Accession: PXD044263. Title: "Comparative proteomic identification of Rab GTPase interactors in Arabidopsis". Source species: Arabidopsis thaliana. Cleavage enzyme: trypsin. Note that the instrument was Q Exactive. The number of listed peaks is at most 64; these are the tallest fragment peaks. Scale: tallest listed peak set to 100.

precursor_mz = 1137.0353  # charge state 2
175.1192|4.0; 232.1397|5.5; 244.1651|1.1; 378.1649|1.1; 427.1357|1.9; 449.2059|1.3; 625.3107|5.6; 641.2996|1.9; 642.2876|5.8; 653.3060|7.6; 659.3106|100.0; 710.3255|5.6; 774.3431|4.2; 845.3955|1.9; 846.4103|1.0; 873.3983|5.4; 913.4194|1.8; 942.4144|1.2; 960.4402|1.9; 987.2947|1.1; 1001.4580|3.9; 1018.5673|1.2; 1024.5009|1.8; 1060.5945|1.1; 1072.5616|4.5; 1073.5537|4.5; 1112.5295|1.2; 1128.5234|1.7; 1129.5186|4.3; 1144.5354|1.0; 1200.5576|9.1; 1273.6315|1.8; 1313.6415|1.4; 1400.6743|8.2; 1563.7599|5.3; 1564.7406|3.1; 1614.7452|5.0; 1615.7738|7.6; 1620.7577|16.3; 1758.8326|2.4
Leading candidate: ILC[+57.0215]EHGYSLAQNLDPNSEGR (confident, 99%)
Mods: carbamidomethylation on C3
Molecular formula: C95H149N29O34S
Mass error: +0.8 ppm
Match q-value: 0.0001
Residues the ladder does not order: I1-H5, N12-L13, P15-N16, S17-E18
Peak identities:
- y1, 175.1192
- y2, 232.1397
- int(C[+57.0215]EH), 427.1357
- a5, 625.3107
- y6-H2O, 641.2996
- y6-NH3, 642.2876
- b5, 653.3060
- y6, 659.3106
- b6, 710.3255
- y7, 774.3431
- a7, 845.3955
- b7, 873.3983
- b16 2+, 913.4194
- b8-H2O, 942.4144
- b8, 960.4402
- y9, 1001.4580
- p-NH3 2+, 1128.5234
- y10, 1129.5186
- b10, 1144.5354
- y11, 1200.5576
- y12, 1313.6415
- y13, 1400.6743
- y14, 1563.7599
- b14, 1614.7452
- y15, 1620.7577